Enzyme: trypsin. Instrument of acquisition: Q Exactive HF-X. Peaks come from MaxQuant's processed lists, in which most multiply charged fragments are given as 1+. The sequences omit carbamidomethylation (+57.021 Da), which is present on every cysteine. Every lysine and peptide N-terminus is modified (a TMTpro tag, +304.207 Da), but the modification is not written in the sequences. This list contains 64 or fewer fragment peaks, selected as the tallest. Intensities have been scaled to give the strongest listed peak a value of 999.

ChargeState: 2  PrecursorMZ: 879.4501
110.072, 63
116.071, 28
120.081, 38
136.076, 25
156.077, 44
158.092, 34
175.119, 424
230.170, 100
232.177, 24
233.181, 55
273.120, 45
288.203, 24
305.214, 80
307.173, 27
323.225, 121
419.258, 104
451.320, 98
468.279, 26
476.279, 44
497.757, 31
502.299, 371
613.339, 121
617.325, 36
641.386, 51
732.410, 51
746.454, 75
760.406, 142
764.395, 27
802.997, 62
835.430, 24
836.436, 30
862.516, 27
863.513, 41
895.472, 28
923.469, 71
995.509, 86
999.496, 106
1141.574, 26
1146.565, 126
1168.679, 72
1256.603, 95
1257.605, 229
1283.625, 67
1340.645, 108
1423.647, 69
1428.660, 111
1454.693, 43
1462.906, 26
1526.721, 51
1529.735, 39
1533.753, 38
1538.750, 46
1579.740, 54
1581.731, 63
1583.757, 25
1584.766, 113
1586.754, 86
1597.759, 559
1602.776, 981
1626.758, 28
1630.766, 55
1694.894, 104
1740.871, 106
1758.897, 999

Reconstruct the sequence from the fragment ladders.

Precursor m/z = 879.4501, charge = 2+, neutral mass = 1756.886 Da.

Series: y; read from: C-terminus; start: water plus a proton (19.018):
y1 175.119: +156.101 = R
y? 502.299: +327.180 = unidentified residues
y? 617.325: +115.026 = D
y? 764.395: +147.070 = F
y? 835.430: +71.035 = A
How far from the last y ion to MH+? 922.46 = unidentified residues

Take a proton (1.007) as the start and read the b series from the N-terminus:
b1 419.258: +418.251 = N with the terminal +304.21
b2 476.279: +57.021 = G
b3 613.339: +137.060 = H
b4 760.406: +147.067 = F
b5 923.469: +163.063 = Y
b7 1141.574: +218.105 = a gap that may be A + F (this step gives no order)
b8 1256.603: +115.029 = D

Result: NGHFYAFD<327.180>R, incomplete where a mass is shown.

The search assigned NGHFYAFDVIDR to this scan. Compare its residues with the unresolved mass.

Gap 327.180 -> VID (327.179)
Its calculated mass is 1756.886 Da, and the precursor gives 1756.886.

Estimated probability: 99%
What each peak is: 175.119 [y1], 502.299 [y4], 617.325 [y5], 764.395 [y6], 835.430 [y7], 419.258 [b1], 476.279 [b2], 613.339 [b3], 760.406 [b4], 923.469 [b5], 497.757 [b6^2+], 1141.574 [b7], 1256.603 [b8], 158.092 [y1-17], 273.120 [y2-17], 732.410 [a4], 895.472 [a5], 110.072 [Imm-H], 120.081 [Imm-F], 136.076 [Imm-Y], 305.214 [cleaved tag]